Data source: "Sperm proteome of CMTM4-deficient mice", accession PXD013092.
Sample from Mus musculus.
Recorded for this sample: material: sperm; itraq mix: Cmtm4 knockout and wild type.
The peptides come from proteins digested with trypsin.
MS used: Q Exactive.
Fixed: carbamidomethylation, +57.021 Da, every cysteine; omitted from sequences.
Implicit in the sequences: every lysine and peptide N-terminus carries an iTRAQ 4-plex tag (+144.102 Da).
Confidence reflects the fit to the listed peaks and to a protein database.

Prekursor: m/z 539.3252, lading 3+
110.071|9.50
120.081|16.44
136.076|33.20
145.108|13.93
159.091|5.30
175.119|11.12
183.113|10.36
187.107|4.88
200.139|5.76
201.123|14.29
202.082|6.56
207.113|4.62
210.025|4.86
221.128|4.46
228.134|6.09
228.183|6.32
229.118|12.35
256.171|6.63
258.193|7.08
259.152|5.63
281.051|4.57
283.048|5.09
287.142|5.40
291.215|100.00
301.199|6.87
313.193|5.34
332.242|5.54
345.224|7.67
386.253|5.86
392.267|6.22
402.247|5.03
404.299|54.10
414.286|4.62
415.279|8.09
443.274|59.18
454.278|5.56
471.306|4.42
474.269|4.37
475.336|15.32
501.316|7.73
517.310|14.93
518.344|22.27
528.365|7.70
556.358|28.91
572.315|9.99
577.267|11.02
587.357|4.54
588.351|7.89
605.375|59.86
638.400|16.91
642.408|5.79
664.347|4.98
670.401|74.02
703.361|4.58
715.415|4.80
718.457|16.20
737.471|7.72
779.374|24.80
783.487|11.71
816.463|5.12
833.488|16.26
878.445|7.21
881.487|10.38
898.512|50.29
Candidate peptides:
- LGQLNIDISNIK	0.99
Mods: only the fixed ones; Theoretical neutral mass: 1614.9548 Da; Bond coverage: 10 of 11; Protein: Glycerol kinase (Gk, Q64516); Protein positions: 75-86; Taxon: Mus musculus; Observed mass: 1614.954 Da
Fragment annotation: 291.215 y1, 404.299 y2, 518.344 y3, 605.375 y4, 718.457 y5, 833.488 y6, 587.357 y9++, 258.193 b1, 443.274 b3, 556.358 b4, 670.401 b5, 783.487 b6, 898.512 b7, 501.316 y3-NH3, 588.351 y4-NH3, 816.463 y6-NH3, 881.487 b7-NH3, 415.279 a3, 528.365 a4, 642.408 a5, 183.113 int IS-H2O, 200.139 int LN-CO, 201.123 int IS, 202.082 int SN, 228.134 int LN, 229.118 int ID, 145.108 whole tag